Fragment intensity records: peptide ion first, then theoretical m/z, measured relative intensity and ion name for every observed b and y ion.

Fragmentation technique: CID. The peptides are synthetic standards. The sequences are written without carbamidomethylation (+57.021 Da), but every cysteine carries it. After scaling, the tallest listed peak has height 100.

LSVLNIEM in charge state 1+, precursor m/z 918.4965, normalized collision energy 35
mz: 279.101 | h: 3 | assignment: y2
mz: 300.192 | h: 2 | assignment: b3
mz: 392.185 | h: 5 | assignment: y3
mz: 413.276 | h: 6 | assignment: b4
mz: 506.228 | h: 14 | assignment: y4
mz: 527.319 | h: 30 | assignment: b5
mz: 619.312 | h: 14 | assignment: y5
mz: 640.403 | h: 100 | assignment: b6
mz: 718.380 | h: 13 | assignment: y6
mz: 769.445 | h: 63 | assignment: b7
mz: 805.412 | h: 4 | assignment: y7

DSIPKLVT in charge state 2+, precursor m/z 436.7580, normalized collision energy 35
mz: 203.066 | h: 4 | assignment: b2
mz: 219.134 | h: 2 | assignment: y2
mz: 279.186 | h: 4 | assignment: y5^2
mz: 316.150 | h: 16 | assignment: b3
mz: 335.729 | h: 6 | assignment: y6^2
mz: 377.229 | h: 4 | assignment: b7^2
mz: 413.203 | h: 1 | assignment: b4
mz: 460.313 | h: 1 | assignment: y4
mz: 541.298 | h: 3 | assignment: b5
mz: 557.366 | h: 100 | assignment: y5
mz: 654.382 | h: 4 | assignment: b6
mz: 670.450 | h: 8 | assignment: y6
mz: 753.451 | h: 23 | assignment: b7

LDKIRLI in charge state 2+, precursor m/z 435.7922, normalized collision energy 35
mz: 132.102 | h: 14 | assignment: y1
mz: 229.118 | h: 3 | assignment: b2
mz: 245.186 | h: 2 | assignment: y2
mz: 313.703 | h: 3 | assignment: b5^2
mz: 321.737 | h: 5 | assignment: y5^2
mz: 370.245 | h: 48 | assignment: b6^2
mz: 379.250 | h: 6 | assignment: y6^2
mz: 514.371 | h: 2 | assignment: y4
mz: 626.398 | h: 18 | assignment: b5
mz: 642.466 | h: 4 | assignment: y5
mz: 739.482 | h: 100 | assignment: b6
mz: 757.493 | h: 2 | assignment: y6

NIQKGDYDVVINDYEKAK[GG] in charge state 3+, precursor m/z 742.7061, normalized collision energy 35
mz: 228.134 | h: 5 | assignment: b2
mz: 230.648 | h: 4 | assignment: y3^2
mz: 242.648 | h: 3 | assignment: b4^2
mz: 261.156 | h: 24 | assignment: y1
mz: 271.158 | h: 1 | assignment: b5^2
mz: 295.169 | h: 1 | assignment: y4^2
mz: 328.672 | h: 13 | assignment: b6^2
mz: 332.193 | h: 11 | assignment: y2
mz: 356.193 | h: 6 | assignment: b3
mz: 376.701 | h: 2 | assignment: y5^2
mz: 410.203 | h: 3 | assignment: b7^2
mz: 460.288 | h: 28 | assignment: y3
mz: 467.717 | h: 12 | assignment: b8^2
mz: 484.288 | h: 4 | assignment: b4
mz: 491.235 | h: 13 | assignment: y7^2
mz: 517.251 | h: 48 | assignment: b9^2
mz: 541.309 | h: 5 | assignment: b5
mz: 547.777 | h: 32 | assignment: y8^2
mz: 566.785 | h: 50 | assignment: b10^2
mz: 589.330 | h: 40 | assignment: y4
mz: 597.312 | h: 14 | assignment: y9^2
mz: 623.327 | h: 19 | assignment: b11^2
mz: 646.846 | h: 6 | assignment: y10^2
mz: 656.336 | h: 9 | assignment: b6
mz: 680.349 | h: 11 | assignment: b12^2
mz: 752.394 | h: 37 | assignment: y5
mz: 785.891 | h: 3 | assignment: y12^2
mz: 819.400 | h: 16 | assignment: b7
mz: 843.404 | h: 7 | assignment: y13^2
mz: 867.421 | h: 47 | assignment: y6
mz: 871.915 | h: 7 | assignment: y14^2
mz: 883.915 | h: 11 | assignment: b15^2
mz: 934.427 | h: 29 | assignment: b8
mz: 935.963 | h: 15 | assignment: y15^2
mz: 947.963 | h: 11 | assignment: b16^2
mz: 981.464 | h: 100 | assignment: y7
mz: 983.481 | h: 50 | assignment: b17^2
mz: 999.992 | h: 10 | assignment: y16^2
mz: 1033.495 | h: 68 | assignment: b9
mz: 1056.534 | h: 7 | assignment: y17^2
mz: 1094.548 | h: 32 | assignment: y8
mz: 1132.563 | h: 72 | assignment: b10
mz: 1193.616 | h: 7 | assignment: y9
mz: 1245.647 | h: 12 | assignment: b11
mz: 1359.690 | h: 1 | assignment: b12
mz: 1474.717 | h: 1 | assignment: b13
mz: 1766.823 | h: 1 | assignment: b15

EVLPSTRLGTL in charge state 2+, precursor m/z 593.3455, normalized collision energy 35
mz: 229.118 | h: 18 | assignment: b2
mz: 233.150 | h: 3 | assignment: y2
mz: 290.171 | h: 3 | assignment: y3
mz: 342.202 | h: 21 | assignment: b3
mz: 403.255 | h: 5 | assignment: y4
mz: 422.748 | h: 99 | assignment: y8^2
mz: 439.255 | h: 2 | assignment: b4
mz: 479.290 | h: 50 | assignment: y9^2
mz: 526.287 | h: 2 | assignment: b5
mz: 527.798 | h: 26 | assignment: b10^2
mz: 559.356 | h: 5 | assignment: y5
mz: 660.404 | h: 4 | assignment: y6
mz: 747.436 | h: 5 | assignment: y7
mz: 783.436 | h: 2 | assignment: b7
mz: 844.489 | h: 100 | assignment: y8
mz: 896.520 | h: 2 | assignment: b8
mz: 953.541 | h: 2 | assignment: b9
mz: 957.573 | h: 10 | assignment: y9
mz: 1054.589 | h: 1 | assignment: b10

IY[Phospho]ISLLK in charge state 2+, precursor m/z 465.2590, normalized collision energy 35
mz: 147.113 | h: 7 | assignment: y1
mz: 260.197 | h: 9 | assignment: y2
mz: 357.121 | h: 72 | assignment: b2
mz: 373.281 | h: 7 | assignment: y3
mz: 408.717 | h: 1 | assignment: y6^2
mz: 460.313 | h: 12 | assignment: y4
mz: 470.205 | h: 3 | assignment: b3
mz: 557.237 | h: 8 | assignment: b4
mz: 573.397 | h: 100 | assignment: y5
mz: 670.321 | h: 19 | assignment: b5
mz: 783.405 | h: 7 | assignment: b6
mz: 816.427 | h: 38 | assignment: y6

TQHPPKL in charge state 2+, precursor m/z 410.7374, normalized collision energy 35
mz: 132.102 | h: 2 | assignment: y1
mz: 230.114 | h: 25 | assignment: b2
mz: 260.197 | h: 2 | assignment: y2
mz: 296.184 | h: 13 | assignment: y5^2
mz: 345.190 | h: 36 | assignment: b6^2
mz: 357.250 | h: 6 | assignment: y3
mz: 360.214 | h: 3 | assignment: y6^2
mz: 367.172 | h: 66 | assignment: b3
mz: 454.302 | h: 100 | assignment: y4
mz: 464.225 | h: 1 | assignment: b4
mz: 561.278 | h: 3 | assignment: b5
mz: 591.361 | h: 46 | assignment: y5
mz: 689.373 | h: 6 | assignment: b6